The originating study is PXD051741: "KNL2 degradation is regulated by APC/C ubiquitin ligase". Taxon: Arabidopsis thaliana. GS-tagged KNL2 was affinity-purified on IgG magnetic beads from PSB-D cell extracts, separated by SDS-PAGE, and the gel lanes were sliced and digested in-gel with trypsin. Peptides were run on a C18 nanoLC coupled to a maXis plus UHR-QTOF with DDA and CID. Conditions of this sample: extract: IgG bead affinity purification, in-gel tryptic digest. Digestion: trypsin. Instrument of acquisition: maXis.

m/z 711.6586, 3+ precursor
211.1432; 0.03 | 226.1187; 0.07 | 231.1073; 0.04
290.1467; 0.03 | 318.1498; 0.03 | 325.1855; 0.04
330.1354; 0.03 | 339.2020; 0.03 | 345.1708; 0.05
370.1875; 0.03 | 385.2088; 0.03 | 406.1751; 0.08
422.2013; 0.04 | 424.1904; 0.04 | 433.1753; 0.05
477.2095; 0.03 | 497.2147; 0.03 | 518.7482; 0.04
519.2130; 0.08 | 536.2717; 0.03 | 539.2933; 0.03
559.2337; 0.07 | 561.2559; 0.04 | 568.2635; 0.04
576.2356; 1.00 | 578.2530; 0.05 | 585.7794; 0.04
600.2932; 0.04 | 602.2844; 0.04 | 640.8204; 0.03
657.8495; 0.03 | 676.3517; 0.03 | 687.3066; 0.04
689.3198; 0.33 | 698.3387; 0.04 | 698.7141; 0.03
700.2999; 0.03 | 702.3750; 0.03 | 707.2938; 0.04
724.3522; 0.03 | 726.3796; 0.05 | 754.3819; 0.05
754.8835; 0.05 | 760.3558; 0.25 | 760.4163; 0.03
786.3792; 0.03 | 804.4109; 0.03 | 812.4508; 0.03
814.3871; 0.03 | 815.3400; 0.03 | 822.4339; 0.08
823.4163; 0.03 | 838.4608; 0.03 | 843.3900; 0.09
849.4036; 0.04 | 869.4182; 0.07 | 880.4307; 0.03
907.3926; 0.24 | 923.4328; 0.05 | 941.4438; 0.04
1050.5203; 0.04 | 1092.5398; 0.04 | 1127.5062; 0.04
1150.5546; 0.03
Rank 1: EFFATM[+15.9949]VVDAVM[+15.9949]AIGNDDR
How sure: very strong, 99%
Runners-up: none found
Mods: oxidation on M6 and oxidation on M12 | Chemical formula: C91H141N23O32S2 | Calculated monoisotopic mass: 2131.9554 Da | Explained intensity: 58% | Bond coverage: 9 of 18 | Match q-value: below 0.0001 | Protein: T-complex protein 1 subunit eta (CCT7, Q9SF16) | Species: Arabidopsis thaliana | Order not fixed by the main ion series: E1-F3, A4-V8, D9-A10, N16-D17, D18-R19
Fragment matches: 290.15 is y2, 519.21 is y4, 576.24 is y5, 689.32 is y6, 760.36 is y7, 907.39 is y8, 424.19 is b3, 941.44 is b8, 1127.51 is b10, 843.39 is y8-CH4SO, 406.18 is b3-H2O, 477.21 is b4-H2O, 578.25 is b5-H2O, 923.43 is b8-H2O, 318.15 is internal AVM[+15.9949], 385.21 is internal VVDA, 433.18 is internal DAVM[+15.9949]